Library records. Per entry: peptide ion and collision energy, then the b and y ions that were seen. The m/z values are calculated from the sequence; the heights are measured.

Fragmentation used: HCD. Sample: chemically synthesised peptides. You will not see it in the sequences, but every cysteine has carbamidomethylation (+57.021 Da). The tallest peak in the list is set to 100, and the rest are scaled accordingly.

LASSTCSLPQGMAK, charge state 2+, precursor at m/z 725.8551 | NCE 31
147.113   7 [y1]
185.128   20 [b2]
218.150   10 [y2]
272.160   9 [b3]
406.212   13 [y4]
496.239   5 [y9(2+)]
534.270   2 [y5]
620.271   2 [b6]
631.323   100 [y6]
707.303   3 [b7]
744.407   13 [y7]
831.439   24 [y8]
991.470   29 [y9]
1092.518   19 [y10]
1102.520   2 [b11]
1179.550   9 [y11]
1266.582   14 [y12]
1337.619   5 [y13]

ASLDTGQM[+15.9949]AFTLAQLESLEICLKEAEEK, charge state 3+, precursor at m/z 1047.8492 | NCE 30
147.113   32 [y1]
159.076   66 [b2]
272.160   17 [b3]
276.155   53 [y2]
387.187   96 [b4]
405.198   19 [y3]
476.235   54 [y4]
488.235   44 [b5]
503.747   13 [y8(2+)]
545.257   12 [b6]
560.289   20 [y9(2+)]
605.278   61 [y5]
624.811   14 [y10(2+)]
673.315   29 [b7]
681.353   15 [y11(2+)]
724.869   31 [y12(2+)]
733.373   52 [y6]
789.390   16 [y13(2+)]
820.351   19 [b8]
845.932   21 [y14(2+)]
846.457   56 [y7]
891.388   13 [b9]
909.961   27 [y15(2+)]
945.480   63 [y16(2+)]
1002.022   40 [y17(2+)]
1006.487   100 [y8]
1038.456   8 [b10]
1052.546   65 [y18(2+)]
1119.571   57 [y9]
1126.080   60 [y19(2+)]
1139.504   12 [b11]
1161.599   60 [y20(2+)]
1235.116   34 [y21(2+)]
1248.614   74 [y10]
1252.588   7 [b12]
1299.146   8 [y22(2+)]
1323.625   9 [b13]
1327.656   32 [y23(2+)]
1361.698   30 [y11]
1378.180   13 [y24(2+)]
1435.693   13 [y25(2+)]
1448.730   60 [y12]
1577.773   54 [y13]
1690.857   33 [y14]
1818.915   15 [y15]
1889.953   21 [y16]

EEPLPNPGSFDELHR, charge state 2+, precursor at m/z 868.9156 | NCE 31
175.119   14 [y1]
259.092   44 [b2]
312.178   6 [y2]
356.145   21 [b3]
425.262   8 [y3]
452.220   1 [y7(2+)]
469.229   4 [b4]
480.730   2 [y8(2+)]
529.257   54 [y9(2+)]
554.305   19 [y4]
566.282   1 [b5]
586.278   9 [y10(2+)]
634.805   40 [y11(2+)]
669.331   7 [y5]
680.325   1 [b6]
691.347   5 [y12(2+)]
739.873   5 [y13(2+)]
816.400   9 [y6]
903.432   8 [y7]
960.453   12 [y8]
1057.506   100 [y9]
1171.549   9 [y10]
1183.527   2 [b11]
1268.602   95 [y11]
1381.686   3 [y12]
1478.739   5 [y13]

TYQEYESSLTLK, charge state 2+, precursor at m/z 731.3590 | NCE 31
147.113   27 [y1]
260.197   23 [y2]
265.118   60 [b2]
361.245   49 [y3]
393.177   29 [b3]
470.753   5 [y8(2+)]
474.329   20 [y4]
522.219   17 [b4]
561.361   28 [y5]
599.304   7 [y10(2+)]
648.393   82 [y6]
685.283   2 [b5]
777.435   61 [y7]
814.325   2 [b6]
940.499   100 [y8]
1069.541   100 [y9]
1197.600   67 [y10]
1360.663   3 [y11]

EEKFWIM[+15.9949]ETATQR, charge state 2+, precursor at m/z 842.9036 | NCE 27
175.119   9 [y1]
259.092   6 [b2]
303.178   5 [y2]
387.187   17 [b3]
404.225   16 [y3]
475.262   13 [y4]
534.256   62 [b4]
576.310   21 [y5]
649.814   4 [y10(2+)]
705.353   28 [y6]
713.861   68 [y11(2+)]
720.335   27 [b5]
778.382   24 [y12(2+)]
833.419   24 [b6]
852.388   72 [y7]
965.472   75 [y8]
1109.497   6 [b8]
1151.551   100 [y9]
1281.582   3 [b10]
1298.620   74 [y10]
1426.715   4 [y11]

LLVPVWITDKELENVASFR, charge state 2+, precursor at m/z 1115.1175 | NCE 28
175.119   1 [y1]
227.175   10 [b2]
326.244   1 [b3]
693.368   1 [y6]
708.444   2 [b6]
854.439   9 [y14(2+)]
935.495   1 [y8]
952.499   100 [y16(2+)]
1002.033   13 [y17(2+)]
1058.575   2 [y18(2+)]
1064.537   3 [y9]
1192.632   6 [y10]
1307.659   2 [y11]
1408.707   10 [y12]
1521.791   6 [y13]
1707.870   4 [y14]
1903.991   7 [y16]